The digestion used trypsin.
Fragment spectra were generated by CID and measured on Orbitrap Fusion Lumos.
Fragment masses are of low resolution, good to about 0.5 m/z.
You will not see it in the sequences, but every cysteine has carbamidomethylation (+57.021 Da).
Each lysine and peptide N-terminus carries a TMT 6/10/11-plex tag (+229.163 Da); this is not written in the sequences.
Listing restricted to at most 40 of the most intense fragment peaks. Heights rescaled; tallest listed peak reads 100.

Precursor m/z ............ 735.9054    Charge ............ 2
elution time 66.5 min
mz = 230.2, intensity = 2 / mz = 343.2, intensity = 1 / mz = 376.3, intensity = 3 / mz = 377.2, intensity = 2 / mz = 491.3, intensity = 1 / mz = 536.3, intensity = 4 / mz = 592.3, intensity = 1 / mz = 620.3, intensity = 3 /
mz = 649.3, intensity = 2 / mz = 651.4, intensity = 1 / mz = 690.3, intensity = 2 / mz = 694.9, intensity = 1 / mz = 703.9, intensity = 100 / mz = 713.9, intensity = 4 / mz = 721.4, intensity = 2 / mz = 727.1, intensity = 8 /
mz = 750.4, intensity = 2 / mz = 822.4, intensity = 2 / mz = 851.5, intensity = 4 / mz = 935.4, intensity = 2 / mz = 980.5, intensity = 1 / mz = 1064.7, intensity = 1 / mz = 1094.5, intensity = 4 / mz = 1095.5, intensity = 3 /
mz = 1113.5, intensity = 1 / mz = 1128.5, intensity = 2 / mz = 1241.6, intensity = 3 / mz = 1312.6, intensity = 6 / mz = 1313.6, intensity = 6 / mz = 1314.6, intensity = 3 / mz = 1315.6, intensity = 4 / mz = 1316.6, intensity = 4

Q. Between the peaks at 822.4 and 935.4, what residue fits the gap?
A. Observed 113.0, residue mass 113.1, matched to leucine or isoleucine (L/I).

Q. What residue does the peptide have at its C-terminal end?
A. Lysine, K.

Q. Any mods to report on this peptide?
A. No, none to report.

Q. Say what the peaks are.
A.
  1094.5 y7
  851.5 y5
  536.3 y2
  620.3 b3
  1095.5 b7
  376.3 y1
  935.4 b6
  649.3 y3
  721.4 b4
  822.4 b5
  491.3 b2
  592.3 a3

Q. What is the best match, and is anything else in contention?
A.
  FNETTLCK (0.99)

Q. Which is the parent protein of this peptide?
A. Inositol hexakisphosphate kinase 2 (IP6K2, Q9UHH9), residues 35 to 42.

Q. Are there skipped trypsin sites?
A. Zero.

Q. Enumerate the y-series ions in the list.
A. y1, y2, y3, y5 and y7.

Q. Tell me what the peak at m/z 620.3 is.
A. What appears at m/z 620.3 is b3, namely the first 3 residues (FNE), charge 1+.